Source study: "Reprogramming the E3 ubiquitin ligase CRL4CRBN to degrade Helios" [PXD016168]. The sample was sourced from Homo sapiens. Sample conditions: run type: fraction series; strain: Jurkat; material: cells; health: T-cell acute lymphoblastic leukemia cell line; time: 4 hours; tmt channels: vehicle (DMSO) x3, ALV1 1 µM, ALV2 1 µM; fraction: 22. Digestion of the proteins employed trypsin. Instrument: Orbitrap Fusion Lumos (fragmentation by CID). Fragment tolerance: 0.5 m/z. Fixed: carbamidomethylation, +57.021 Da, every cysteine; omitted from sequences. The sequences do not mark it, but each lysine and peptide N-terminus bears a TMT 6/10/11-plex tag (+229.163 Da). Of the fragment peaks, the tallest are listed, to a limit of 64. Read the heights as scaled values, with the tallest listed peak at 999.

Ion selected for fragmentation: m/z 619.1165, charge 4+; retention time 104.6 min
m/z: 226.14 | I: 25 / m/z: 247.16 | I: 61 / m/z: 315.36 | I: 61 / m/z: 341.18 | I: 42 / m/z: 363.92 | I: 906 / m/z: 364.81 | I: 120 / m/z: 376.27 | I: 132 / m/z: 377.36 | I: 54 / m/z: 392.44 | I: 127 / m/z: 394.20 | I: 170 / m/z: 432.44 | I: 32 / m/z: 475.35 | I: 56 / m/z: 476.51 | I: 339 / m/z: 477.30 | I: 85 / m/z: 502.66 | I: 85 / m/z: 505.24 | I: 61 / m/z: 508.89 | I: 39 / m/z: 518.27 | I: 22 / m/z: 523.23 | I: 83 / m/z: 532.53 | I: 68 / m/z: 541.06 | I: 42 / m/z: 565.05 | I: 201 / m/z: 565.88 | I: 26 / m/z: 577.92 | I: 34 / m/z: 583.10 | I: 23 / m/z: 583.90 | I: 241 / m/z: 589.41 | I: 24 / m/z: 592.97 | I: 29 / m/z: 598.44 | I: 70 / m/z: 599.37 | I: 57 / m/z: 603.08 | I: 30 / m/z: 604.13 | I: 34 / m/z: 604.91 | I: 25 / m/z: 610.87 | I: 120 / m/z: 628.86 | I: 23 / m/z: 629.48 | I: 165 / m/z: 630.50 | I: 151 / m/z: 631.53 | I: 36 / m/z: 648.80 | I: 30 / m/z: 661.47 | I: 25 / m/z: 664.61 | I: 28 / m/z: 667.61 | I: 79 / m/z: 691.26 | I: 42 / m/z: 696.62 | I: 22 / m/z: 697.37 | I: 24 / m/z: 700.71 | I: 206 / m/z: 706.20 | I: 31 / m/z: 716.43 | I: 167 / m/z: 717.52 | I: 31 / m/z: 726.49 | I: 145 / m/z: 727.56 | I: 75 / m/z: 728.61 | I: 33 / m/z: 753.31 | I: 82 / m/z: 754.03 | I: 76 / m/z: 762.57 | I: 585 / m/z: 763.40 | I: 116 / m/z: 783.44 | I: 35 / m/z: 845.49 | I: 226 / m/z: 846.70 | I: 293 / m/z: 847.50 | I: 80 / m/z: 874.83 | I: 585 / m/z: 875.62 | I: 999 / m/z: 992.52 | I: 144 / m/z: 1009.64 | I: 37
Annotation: 376.27 is y1+ +K | 475.35 is y2+ +V | 532.53 is y3+ +G | 629.48 is y4+ +P | 726.49 is y5+ +P | 363.92 is y5++ | 783.44 is y6+ +G | 392.44 is y6++ | 476.51 is y8++ +PA | 565.05 is b6++ | 874.83 is b13++ | 845.49 is b3-H2O+ | 727.56 is y5+ 13C
Sequence: M[Oxidation]EKPPAPPSLPAGPPGVK
P(correct): 99%
Competing matches: none
Mods: oxidation on M1; Chemical formula: C105[13C]12H192N23[15N]3O29S; Mass error: -0.6 ppm; Intensity explained: 38%; Cleavages seen: 8 of 17; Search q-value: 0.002; Taxon: Homo sapiens; Neutral mass: 2472.437 Da